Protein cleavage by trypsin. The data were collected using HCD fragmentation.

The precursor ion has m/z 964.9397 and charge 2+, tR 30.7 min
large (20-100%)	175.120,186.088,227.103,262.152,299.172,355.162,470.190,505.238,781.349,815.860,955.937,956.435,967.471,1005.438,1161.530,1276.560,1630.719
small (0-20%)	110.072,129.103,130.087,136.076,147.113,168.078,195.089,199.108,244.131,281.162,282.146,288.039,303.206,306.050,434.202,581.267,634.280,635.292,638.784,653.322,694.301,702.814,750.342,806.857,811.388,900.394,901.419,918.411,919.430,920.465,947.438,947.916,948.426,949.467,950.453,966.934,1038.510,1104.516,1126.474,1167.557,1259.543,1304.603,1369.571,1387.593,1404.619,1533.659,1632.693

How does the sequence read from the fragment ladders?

With m/z 964.9397 and charge 2+, the precursor has a neutral mass of 1927.865 Da.

y ions, from the C-terminus, starting at water plus a proton (19.018):
y1 175.120: +156.102 = R
y2 262.152: +87.032 = S
y4 434.202: +172.050 = a mass that would fit D + G
y5 505.238: +71.036 = A
y6 634.280: +129.042 = E
y7 781.349: +147.069 = F
y8 918.411: +137.062 = H
y9 1005.438: +87.027 = S
y10 1104.516: +99.078 = V
y11 1161.530: +57.014 = G
y12 1276.560: +115.030 = maybe D
y13 1404.619: +128.059 = Q
y14 1533.659: +129.040 = E
y15 1630.719: +97.060 = P
Final y -> MH+: 298.15 = a gap (residues unknown)

b series | from N-terminus | start H+ (1.007):
b2 186.088: +185.081 = a mass that would fit A + N, or G + Q
b3 299.172: +113.084 = L/I
b(n) 653.322: +354.150 = a gap (residues unknown)

Reading, N- to C-terminus: [gap 185.081]LPEQ[gap 115.030]GVSHFEA[gap 172.050]SR (unresolved stretches are given as masses). L = Leu or Ile.

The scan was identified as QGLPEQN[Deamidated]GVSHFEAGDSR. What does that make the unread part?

185.081 = QG (calculated 185.080)
115.030 = N[Deamidated] (calculated 115.027)
172.050 = GD (calculated 172.048)
Its calculated mass is 1927.866 Da, and the precursor gives 1927.865.

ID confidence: 0.99
Identified fragments: 110.07 imm. H | 168.08 b2-H2O | 175.12 y1 | 186.09 b2 | 199.11 int PE-CO | 227.10 int PE | 244.13 int GVS | 262.15 y2 | 281.16 b3-H2O | 282.15 b3-NH3 | 299.17 b3 | 355.16 int PEQ | 434.20 y4 | 470.19 int PEQN[Deamidated] | 505.24 y5 | 581.27 y11++ | 634.28 y6 | 638.78 y12++ | 653.32 b6 | 694.30 y13-NH3++ | 702.81 y13++ | 750.34 b7-H2O | 781.35 y7 | 806.86 y15-H2O++ | 815.86 y15++ | 900.39 y8-H2O | 918.41 y8 | 955.94 precursor-H2O++ | 956.44 precursor-NH3++ | 1005.44 y9 | 1104.52 y10 | 1161.53 y11 | 1259.54 y12-NH3 | 1276.56 y12 | 1387.59 y13-NH3 | 1404.62 y13 | 1533.66 y14 | 1630.72 y15